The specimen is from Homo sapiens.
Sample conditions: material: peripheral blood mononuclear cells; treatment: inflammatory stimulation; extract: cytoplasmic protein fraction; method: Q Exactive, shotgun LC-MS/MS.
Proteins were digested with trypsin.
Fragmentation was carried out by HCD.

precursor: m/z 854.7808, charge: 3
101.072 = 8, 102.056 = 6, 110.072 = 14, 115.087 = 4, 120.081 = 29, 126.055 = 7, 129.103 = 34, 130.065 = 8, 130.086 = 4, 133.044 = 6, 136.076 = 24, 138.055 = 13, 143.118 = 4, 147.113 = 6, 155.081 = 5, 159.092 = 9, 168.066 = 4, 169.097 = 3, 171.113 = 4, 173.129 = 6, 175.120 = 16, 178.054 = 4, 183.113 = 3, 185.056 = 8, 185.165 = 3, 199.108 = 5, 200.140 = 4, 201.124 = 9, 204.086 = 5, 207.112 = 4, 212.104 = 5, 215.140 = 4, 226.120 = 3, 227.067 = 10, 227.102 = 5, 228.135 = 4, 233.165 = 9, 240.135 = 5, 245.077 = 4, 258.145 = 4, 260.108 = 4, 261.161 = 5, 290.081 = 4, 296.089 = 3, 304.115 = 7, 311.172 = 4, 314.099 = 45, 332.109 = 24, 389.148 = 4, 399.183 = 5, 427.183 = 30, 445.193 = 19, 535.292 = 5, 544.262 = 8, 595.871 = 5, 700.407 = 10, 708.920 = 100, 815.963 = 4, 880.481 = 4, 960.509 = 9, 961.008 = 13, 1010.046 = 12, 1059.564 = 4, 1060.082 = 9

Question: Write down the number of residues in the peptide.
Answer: A total of 21 residues.

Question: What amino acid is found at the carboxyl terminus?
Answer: R = arginine.

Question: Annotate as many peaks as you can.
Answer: 175.120 is y1 +R | 595.871 is y9^2+ | 708.920 is y11^2+ +PE | 815.963 is y13^2+ +VD | 880.481 is y14^2+ +E | 960.509 is y15^2+ +C[Carbamidomethyl] | 1010.046 is y16^2+ +V | 1059.564 is y17^2+ +V | 245.077 is b2 +[Acetyl]-SD | 332.109 is b3 +S | 445.193 is b4 +L | 544.262 is b5 +V | 700.407 is y11-17^2+ | 227.067 is b2-18 | 314.099 is b3-18 | 427.183 is b4-18 | 102.056 is a1 | 304.115 is a3 | 173.129 is int. SL-28 | 183.113 is int. SL-18 | 199.108 is int. PE-28 | 201.124 is int. SL | 215.140 is int. LT | 227.102 is int. PE | 240.135 is int. EK-18 | 258.145 is int. EK | 260.108 is int. VC[Carbamidomethyl] | 290.081 is int. C[Carbamidomethyl]E | 389.148 is int. VC[Carbamidomethyl]E | 120.081 is F immonium | 133.044 is C(cam) immonium | 961.008 is y15^2+ 13C

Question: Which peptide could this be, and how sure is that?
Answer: [Acetyl]-SDSLVVC[Carbamidomethyl]EVDPELTEKLRKFR (0.99)

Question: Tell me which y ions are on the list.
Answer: y1, y9, y11, y13, y14, y15, y16 and y17.

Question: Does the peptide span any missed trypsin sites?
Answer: Number missed: 3, directly after K16, R18 and K19.